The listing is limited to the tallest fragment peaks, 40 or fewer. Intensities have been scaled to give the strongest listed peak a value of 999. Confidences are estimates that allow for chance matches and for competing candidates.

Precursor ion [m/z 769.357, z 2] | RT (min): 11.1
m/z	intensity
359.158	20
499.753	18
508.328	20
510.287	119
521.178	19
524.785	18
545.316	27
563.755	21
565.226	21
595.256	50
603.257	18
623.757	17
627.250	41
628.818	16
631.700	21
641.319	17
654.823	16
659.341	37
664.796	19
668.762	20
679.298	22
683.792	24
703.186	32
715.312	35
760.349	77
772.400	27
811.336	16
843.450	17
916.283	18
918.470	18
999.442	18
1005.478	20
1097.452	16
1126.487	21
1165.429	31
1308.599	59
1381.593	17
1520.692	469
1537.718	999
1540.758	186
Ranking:
1. QTSSESMKNPDVSK [very likely, 90%]
Modified residues: none | Chemical formula: C61H104N18O26S | Explained intensity: 46% | Bond coverage: 4 of 13 | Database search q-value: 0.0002 | Source protein: AsmA protein (SAMN05444388_101386, A0A1M5GF48) | Residues: 822-835 | Organism: Flavobacterium johnsoniae | Neutral mass: 1536.699 Da | Order not shown by the fragments: Q1-T2, S3-S6, M7-K8, N9-D11, V12-K14
Marked peaks:
659.34 → y6
918.47 → y8
1308.60 → y12
603.26 → b11²⁺
641.32 → y6-H2O
760.35 → precursor-H2O²⁺
1537.72 → precursor

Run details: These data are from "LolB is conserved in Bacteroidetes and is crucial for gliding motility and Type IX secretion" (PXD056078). In terms of species, the sample is from Flavobacterium johnsoniae. The enzyme used for digestion was trypsin. The mass spectrometer used for acquisition was timsTOF Pro.